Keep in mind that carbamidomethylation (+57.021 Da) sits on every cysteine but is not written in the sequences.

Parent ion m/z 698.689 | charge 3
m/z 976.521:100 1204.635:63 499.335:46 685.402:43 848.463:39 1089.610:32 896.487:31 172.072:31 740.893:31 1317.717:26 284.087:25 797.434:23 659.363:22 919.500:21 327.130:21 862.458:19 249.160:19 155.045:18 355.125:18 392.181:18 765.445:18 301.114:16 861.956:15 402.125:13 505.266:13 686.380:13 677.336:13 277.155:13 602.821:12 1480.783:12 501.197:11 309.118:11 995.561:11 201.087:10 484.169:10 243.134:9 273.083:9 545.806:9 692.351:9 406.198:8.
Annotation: 499.335: y4, 685.402: y6, 848.463: y7, 919.500: y8, 976.521: y9, 1089.610: y10, 1204.635: y11, 602.821: y11^2+, 1317.717: y12, 659.363: y12^2+, 1480.783: y13, 740.893: y13^2+, 797.434: y14^2+, 861.956: y15^2+, 172.072: b2, 301.114: b3, 501.197: b5, 155.045: b2-NH3, 284.087: b3-NH3, 355.125: b4-NH3, 484.169: b5-NH3, 201.087: internal-EA, 243.134: internal-EL, 249.160: internal-LY-CO, 277.155: internal-LY, 392.181: internal-YID, 406.198: internal-ELY, 505.266: internal-LYID, 862.458: y15^2+ isotope
Top candidate: GNEAELYIDIGAYGEPRVK
Confidence: 0.99
Formula: C93H144N24O31; Theoretical neutral mass: 2093.0429 Da; From protein: Delta(24)-sterol reductase (DHCR24, Q15392); Protein positions: 428-446; Taxon: Homo sapiens; Observed mass: 2093.045 Da; Order taken from the database: G1-N2, G14-E15, P16-K19

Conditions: Species: Homo sapiens. Sample conditions: strain: U2OS; treatment: untreated; time: 0 h; extract: His10-SUMO-2 conjugate purification (denaturing). Enzyme: trypsin. MS/MS fragmentation: HCD.